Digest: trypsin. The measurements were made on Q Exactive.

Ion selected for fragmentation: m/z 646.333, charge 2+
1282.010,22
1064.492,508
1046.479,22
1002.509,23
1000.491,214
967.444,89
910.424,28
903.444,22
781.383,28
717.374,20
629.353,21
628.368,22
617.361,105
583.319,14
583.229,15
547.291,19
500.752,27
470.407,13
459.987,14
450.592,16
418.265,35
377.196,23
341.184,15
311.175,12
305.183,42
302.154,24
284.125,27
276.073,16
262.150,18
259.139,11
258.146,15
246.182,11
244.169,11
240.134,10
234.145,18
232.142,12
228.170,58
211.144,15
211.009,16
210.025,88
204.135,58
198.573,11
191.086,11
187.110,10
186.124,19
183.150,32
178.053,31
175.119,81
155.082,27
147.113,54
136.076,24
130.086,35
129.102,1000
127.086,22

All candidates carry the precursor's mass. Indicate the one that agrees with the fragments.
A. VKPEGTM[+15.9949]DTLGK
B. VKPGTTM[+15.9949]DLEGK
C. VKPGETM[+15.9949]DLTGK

It is C, VKPGETM[+15.9949]DLTGK. Per candidate, the matched b and y ions number 7 for A, 6 for B and 9 for C.

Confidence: 99%
Peak labels: y1 +K at 147.11 | y2 +G at 204.14 | y3 +T at 305.18 | y4 +L at 418.27 | y7 +TM[+15.9949]D at 781.38 | y8 +E at 910.42 | y9 +G at 967.44 | y10 +P at 1064.49 | b2 +VK at 228.17 | y1-H2O at 129.10 | y1-NH3 at 130.09 | y2-H2O at 186.12 | y2-NH3 at 187.11 | y7-CH4SO at 717.37 | y9-CH4SO at 903.44 | y10-CH4SO at 1000.49 | y10-H2O at 1046.48 | b2-NH3 at 211.14 | int PGE at 284.13